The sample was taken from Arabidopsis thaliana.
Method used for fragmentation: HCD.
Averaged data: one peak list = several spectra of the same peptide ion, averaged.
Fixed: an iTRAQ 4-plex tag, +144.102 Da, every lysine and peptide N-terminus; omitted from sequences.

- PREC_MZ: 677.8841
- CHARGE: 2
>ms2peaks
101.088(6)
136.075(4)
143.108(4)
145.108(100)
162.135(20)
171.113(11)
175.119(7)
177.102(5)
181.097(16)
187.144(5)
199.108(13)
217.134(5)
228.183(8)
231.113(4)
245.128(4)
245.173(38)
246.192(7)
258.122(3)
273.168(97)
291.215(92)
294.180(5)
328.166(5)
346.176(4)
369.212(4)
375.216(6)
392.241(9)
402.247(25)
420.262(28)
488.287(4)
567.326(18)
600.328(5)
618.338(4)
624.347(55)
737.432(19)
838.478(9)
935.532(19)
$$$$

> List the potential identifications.
QFPTIGFEK, confident, 99%

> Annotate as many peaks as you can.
{"cleaved tag": 145.108, "int(IG)": 171.113, "int(PT-H2O)": 181.097, "int(PT)": 199.108, "int(FP-CO)": 217.134, "int(FP)": 245.128, "a1": 245.173, "b1": 273.168, "y1": 291.215, "int(FPT-H2O)": 328.166, "int(FPT)": 346.176, "int(PTIG)": 369.212, "a2": 392.241, "y2-H2O": 402.247, "y2": 420.262, "y3": 567.326, "b4-H2O": 600.328, "b4": 618.338, "y4": 624.347, "y5": 737.432, "y6": 838.478}

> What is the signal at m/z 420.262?
That peak, m/z 420.262, is y2: the last 2 residues (EK), charge 1+.

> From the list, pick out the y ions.
y1, y2, y3, y4, y5 and y6.